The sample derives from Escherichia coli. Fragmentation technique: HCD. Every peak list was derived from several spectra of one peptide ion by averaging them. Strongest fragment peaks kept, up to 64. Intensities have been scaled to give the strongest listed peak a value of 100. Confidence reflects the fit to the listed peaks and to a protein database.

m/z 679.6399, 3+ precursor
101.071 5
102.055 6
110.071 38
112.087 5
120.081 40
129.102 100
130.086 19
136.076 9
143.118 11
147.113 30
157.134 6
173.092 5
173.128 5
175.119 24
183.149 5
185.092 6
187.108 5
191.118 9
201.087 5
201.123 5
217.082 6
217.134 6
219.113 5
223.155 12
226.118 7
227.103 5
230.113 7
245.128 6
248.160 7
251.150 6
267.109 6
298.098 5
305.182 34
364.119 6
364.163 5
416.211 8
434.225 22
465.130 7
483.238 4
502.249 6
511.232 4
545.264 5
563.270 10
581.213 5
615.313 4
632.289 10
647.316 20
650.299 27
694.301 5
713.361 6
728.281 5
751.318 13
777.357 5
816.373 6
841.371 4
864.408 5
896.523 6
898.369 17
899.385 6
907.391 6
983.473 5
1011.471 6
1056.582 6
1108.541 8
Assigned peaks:
- 147.113: y1
- 248.160: y2
- 305.182: y3
- 434.225: y4
- 563.270: y5
- 650.299: y6
- 245.128: b2
- 511.232: b4
- 728.281: b6
- 841.371: b7
- 1011.471: b9
- 694.301: b12++
- 129.102: y1-H2O
- 130.086: y1-NH3
- 416.211: y4-H2O
- 632.289: y6-H2O
- 217.134: a2
- 483.238: a4
- 983.473: a9
- 217.082: internal SE
- 227.103: internal PE
- 267.109: internal EH
- 298.098: internal HC[+57.0215]
- 364.163: internal PEH
- 465.130: internal PC[+47.9847]SE
- 581.213: internal PEHC[+57.0215]G
- 102.055: immonium E
- 110.071: immonium H
- 120.081: immonium F
Peptide call: FPEHC[+57.0215]GIGIKPC[+47.9847]SEEGTK
P(correct): 99%
Runners-up: none
Chemical formula: C85H133N23O31S2 | Monoisotopic mass: 2035.8979 Da | Share of listed intensity explained: 62% | Bonds covered: 11 of 17 | Organism: Escherichia coli | Residues whose order the peaks leave open: F1-P2, E3-H4, C5-G6, G8-I9, K10-C12